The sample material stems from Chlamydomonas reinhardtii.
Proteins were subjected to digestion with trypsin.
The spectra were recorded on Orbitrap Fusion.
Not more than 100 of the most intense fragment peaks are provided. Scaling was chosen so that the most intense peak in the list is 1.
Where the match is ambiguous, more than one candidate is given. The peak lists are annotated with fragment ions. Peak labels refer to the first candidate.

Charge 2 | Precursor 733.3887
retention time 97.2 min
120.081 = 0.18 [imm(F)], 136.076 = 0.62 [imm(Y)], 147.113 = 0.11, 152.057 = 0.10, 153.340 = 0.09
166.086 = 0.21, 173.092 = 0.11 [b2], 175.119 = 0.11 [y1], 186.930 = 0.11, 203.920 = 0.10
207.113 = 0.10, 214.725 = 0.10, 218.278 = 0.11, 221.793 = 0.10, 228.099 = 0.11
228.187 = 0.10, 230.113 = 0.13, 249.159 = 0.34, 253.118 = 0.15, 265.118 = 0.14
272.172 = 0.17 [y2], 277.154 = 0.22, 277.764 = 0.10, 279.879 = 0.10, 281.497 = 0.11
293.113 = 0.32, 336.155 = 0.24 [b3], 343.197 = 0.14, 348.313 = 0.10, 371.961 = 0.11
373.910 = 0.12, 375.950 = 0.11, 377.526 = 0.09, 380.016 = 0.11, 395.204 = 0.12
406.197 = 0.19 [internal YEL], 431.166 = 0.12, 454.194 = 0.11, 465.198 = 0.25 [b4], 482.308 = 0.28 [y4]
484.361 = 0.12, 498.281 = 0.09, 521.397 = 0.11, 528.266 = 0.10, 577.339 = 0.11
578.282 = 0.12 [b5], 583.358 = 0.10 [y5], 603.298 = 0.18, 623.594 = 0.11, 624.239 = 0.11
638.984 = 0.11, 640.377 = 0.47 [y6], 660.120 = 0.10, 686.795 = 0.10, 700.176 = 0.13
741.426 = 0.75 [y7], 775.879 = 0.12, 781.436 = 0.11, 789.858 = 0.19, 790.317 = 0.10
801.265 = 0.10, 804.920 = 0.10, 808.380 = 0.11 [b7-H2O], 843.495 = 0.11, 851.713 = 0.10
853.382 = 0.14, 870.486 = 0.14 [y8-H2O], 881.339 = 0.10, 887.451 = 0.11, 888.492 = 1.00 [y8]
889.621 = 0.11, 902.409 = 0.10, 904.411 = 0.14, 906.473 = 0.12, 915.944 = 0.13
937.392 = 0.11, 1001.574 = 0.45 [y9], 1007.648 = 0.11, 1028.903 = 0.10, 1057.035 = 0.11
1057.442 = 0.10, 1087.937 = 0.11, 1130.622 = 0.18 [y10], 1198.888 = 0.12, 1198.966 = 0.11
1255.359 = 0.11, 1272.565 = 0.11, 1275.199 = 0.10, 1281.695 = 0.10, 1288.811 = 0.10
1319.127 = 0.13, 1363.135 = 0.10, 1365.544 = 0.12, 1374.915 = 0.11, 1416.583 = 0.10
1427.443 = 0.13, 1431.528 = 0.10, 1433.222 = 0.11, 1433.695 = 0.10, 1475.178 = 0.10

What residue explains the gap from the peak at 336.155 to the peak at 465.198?
The step is 129.043; glutamate (E) has residue mass 129.043 and matches it.

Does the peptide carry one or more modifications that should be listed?
No, none to report.

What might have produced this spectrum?
#1 TAYELFTGTPLPR (confidence 99%)

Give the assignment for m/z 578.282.
That peak, m/z 578.282, is b5: the first 5 residues (TAYEL), charge 1+.